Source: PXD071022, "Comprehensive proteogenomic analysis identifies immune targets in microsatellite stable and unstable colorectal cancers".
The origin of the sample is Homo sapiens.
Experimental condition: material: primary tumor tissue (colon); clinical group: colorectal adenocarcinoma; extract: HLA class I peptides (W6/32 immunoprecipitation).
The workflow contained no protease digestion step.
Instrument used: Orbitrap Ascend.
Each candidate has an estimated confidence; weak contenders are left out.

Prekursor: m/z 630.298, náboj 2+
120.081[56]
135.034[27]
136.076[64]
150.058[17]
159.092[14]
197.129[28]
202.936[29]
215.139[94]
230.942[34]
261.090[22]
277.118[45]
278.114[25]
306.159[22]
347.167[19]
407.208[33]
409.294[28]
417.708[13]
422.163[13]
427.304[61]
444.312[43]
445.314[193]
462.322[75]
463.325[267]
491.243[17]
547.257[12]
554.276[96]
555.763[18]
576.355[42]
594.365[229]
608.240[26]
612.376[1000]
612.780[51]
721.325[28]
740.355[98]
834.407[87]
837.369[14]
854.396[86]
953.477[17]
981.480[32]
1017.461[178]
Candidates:
  EIYNWFTRM (very strong)
Chemical formula: C59H82N14O15S | Calculated monoisotopic mass: 1258.5805 Da | Bonds covered: 7 of 8 | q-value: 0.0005 | Observed mass: 1258.581 Da | Order taken from the database: E1-I2
Ions assigned:
- 150.058: y1
- 306.159: y2
- 407.208: y3
- 554.276: y4
- 740.355: y5
- 854.396: y6
- 1017.461: y7
- 837.369: y6-NH3
- 547.257: b8-NH3(2+)
- 215.139: a2
- 120.081: immonium F
- 136.076: immonium Y
- 159.092: immonium W